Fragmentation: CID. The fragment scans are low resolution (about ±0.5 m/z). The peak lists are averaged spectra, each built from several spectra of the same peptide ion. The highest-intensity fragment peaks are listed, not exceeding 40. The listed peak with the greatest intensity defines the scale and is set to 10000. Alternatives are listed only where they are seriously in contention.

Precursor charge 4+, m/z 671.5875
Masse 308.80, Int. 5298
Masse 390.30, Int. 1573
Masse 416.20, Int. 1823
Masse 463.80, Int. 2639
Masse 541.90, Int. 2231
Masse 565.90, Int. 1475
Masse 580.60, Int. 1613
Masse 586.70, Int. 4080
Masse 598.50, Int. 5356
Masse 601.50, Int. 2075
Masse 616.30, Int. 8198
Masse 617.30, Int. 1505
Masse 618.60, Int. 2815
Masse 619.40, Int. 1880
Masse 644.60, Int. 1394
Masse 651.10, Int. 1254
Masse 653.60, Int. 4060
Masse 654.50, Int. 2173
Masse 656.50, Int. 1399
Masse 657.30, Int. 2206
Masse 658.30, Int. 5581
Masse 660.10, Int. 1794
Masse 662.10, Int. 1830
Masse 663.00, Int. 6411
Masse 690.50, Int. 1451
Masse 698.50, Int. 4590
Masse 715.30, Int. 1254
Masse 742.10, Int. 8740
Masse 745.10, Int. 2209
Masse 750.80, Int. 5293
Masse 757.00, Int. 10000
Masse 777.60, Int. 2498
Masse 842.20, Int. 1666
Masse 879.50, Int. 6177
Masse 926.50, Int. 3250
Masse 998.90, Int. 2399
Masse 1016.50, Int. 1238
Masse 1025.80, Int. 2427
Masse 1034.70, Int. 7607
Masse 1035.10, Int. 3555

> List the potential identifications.
VSTQPTTGTQEASAELRPAAAPESGAR
Match confidence: 99%

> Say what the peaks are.
y4 390.30
y6 616.30
y6^2+ 308.80
y10 926.50
y10^2+ 463.80
y11^2+ 541.90
y13^2+ 663.00
y14^2+ 698.50
y15^2+ 742.10
y16^2+ 777.60
y17^2+ 842.20
y20^3+ 657.30
y23^3+ 757.00
b4 416.20
b7 715.30
b11^2+ 565.90
b12^2+ 601.50
b15^2+ 745.10
b17^2+ 879.50
b20^2+ 998.90
b21^2+ 1034.70
y6 isotope 617.30

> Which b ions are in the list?
b4, b7, b11, b12, b15, b17, b20 and b21.

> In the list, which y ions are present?
y4, y6, y10, y11, y13, y14, y15, y16, y17, y20 and y23.